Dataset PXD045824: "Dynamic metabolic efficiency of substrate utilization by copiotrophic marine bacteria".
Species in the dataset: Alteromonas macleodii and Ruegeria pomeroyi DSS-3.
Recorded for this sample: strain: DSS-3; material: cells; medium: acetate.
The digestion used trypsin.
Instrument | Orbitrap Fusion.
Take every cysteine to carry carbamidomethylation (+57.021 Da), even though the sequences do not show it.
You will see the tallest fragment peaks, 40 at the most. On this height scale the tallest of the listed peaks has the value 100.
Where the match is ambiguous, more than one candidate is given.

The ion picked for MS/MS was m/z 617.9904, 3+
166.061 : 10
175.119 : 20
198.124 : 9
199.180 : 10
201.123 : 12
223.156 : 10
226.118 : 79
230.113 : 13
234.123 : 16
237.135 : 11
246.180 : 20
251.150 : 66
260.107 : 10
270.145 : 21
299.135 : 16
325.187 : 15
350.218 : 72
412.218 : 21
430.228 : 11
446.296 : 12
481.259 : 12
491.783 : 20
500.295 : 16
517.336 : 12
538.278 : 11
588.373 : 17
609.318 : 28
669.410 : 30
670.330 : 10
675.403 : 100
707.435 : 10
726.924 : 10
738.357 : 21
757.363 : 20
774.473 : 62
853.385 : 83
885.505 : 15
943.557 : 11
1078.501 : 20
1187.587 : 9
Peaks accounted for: 246.180 = y2, 446.296 = y4, 517.336 = y5, 588.373 = y6, 675.403 = y7, 774.473 = y8, 500.295 = y10 2+, 251.150 = b2, 350.218 = b3, 481.259 = b4, 538.278 = b5, 609.318 = b6, 738.357 = b7, 853.385 = b8, 1078.501 = b10, 885.505 = y9-NH3, 491.783 = y10-NH3 2+, 223.156 = a2, 198.124 = PQ-CO internal, 201.123 = SI internal, 226.118 = PQ internal, 230.113 = SAA internal, 237.135 = HV internal, 260.107 = MGA internal, 325.187 = PQV internal, 412.218 = PQVS internal
Putative peptide: LHVMGAEDPQVSAASIVK - 0.99
Theoretical neutral mass: 1850.9560 Da | Error: -3.6 ppm | Bonds covered: 13 of 17 | Protein: Helicase, ATP-dependent, putative (SPO0373, Q5LXF3) | Protein positions: 334-351 | Protein's organism: Ruegeria pomeroyi | Observed mass: 1850.949 Da